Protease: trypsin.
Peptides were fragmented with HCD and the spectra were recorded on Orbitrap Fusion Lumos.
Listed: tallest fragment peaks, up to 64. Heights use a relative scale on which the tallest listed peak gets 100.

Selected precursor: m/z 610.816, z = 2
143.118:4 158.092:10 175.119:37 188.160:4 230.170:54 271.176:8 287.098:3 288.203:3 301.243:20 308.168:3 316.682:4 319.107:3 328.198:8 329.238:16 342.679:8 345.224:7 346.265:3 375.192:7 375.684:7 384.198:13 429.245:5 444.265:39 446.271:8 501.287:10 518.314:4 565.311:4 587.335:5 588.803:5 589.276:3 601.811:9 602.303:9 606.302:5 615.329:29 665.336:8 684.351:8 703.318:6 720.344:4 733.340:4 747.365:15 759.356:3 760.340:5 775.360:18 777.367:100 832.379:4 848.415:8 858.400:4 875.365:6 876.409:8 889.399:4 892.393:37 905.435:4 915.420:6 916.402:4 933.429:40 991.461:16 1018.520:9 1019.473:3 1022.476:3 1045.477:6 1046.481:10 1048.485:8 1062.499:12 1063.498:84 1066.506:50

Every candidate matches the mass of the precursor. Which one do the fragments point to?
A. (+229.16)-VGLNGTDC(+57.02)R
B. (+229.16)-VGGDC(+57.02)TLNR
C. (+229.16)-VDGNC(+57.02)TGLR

Result: C, (+229.16)-VDGNC(+57.02)TGLR. b and y ions matched to peaks: 3 for A, 3 for B and 15 for C.

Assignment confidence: very strong, 99%
Peak assignments: 175.119: y1; 288.203: y2; 345.224: y3; 446.271: y4; 606.302: y5; 720.344: y6; 777.367: y7; 892.393: y8; 329.238: b1; 444.265: b2; 501.287: b3; 615.329: b4; 775.360: b5; 876.409: b6; 933.429: b7; 158.092: y1-NH3; 271.176: y2-NH3; 328.198: y3-NH3; 429.245: y4-NH3; 589.276: y5-NH3; 703.318: y6-NH3; 759.356: y7-H2O; 760.340: y7-NH3; 875.365: y8-NH3; 858.400: b6-H2O; 915.420: b7-H2O; 916.402: b7-NH3; 301.243: a1; 587.335: a4; 747.365: a5; 848.415: a6; 905.435: a7; 601.811: precursor-H2O++; 602.303: precursor-NH3++; 287.098: int(DGN); 319.107: int(C(+57.02)TG); 230.170: cleaved tag